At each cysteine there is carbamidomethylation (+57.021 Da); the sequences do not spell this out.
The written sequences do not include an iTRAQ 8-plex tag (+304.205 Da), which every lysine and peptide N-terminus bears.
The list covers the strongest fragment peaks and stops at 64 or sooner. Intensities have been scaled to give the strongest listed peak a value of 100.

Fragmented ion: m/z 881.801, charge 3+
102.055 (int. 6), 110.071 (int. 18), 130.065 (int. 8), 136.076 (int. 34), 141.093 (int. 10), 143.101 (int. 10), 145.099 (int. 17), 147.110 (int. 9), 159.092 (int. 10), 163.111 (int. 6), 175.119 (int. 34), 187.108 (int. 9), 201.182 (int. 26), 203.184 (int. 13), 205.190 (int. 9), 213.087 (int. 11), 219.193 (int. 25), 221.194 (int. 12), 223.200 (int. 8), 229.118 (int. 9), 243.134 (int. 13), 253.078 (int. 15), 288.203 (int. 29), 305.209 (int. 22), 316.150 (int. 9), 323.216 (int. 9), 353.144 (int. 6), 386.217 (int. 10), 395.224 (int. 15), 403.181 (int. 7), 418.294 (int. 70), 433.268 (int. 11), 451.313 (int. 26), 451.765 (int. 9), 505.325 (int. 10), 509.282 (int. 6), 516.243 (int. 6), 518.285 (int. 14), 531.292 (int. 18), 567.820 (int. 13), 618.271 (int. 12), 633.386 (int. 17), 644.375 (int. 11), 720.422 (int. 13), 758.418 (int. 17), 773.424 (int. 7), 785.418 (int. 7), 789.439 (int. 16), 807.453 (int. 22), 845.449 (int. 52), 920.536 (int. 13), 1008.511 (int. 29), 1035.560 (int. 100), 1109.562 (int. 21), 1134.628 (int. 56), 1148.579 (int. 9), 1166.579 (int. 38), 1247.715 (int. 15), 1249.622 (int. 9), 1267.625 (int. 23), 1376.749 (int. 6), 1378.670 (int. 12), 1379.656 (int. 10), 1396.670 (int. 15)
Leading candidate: ISQSSIDVIETGTYSNLNELR
Est. probability: 99%
Modifications: only the fixed ones
Share of listed intensity explained: 66%
Backbone bonds with an ion: 19 of 20
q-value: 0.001
From protein: Uncharacterized protein (C7M84_024192, A0A423U1P7)
Location: 145-165
Measured neutral mass: 2642.381 Da
Order not fixed by the main ion series: N18-E19
Assigned peaks:
102.055,imm. E
136.076,imm. Y
175.119,y1
229.118,internal-ID
243.134,internal-IE
288.203,y2
316.150,internal-SID
403.181,internal-SSID
418.294,b1
505.325,b2
531.292,y4
633.386,b3
644.375,y5
720.422,b4
758.418,y6
789.439,b5-H2O
807.453,b5
845.449,y7
920.536,b6
1008.511,y8
1035.560,b7
1109.562,y9
1134.628,b8
1148.579,y10-H2O
1166.579,y10
1247.715,b9
1249.622,y11-H2O
1267.625,y11
1376.749,b10
1378.670,y12-H2O
1379.656,y12-NH3
1396.670,y12

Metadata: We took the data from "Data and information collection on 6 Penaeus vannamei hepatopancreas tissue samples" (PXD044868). In terms of species, the sample is from Penaeus vannamei. Sample conditions: material: hepatopancreas; treatment: white spot syndrome virus infection; time: 12 h post infection. The protease here was trypsin. Data were collected on Q Exactive HF.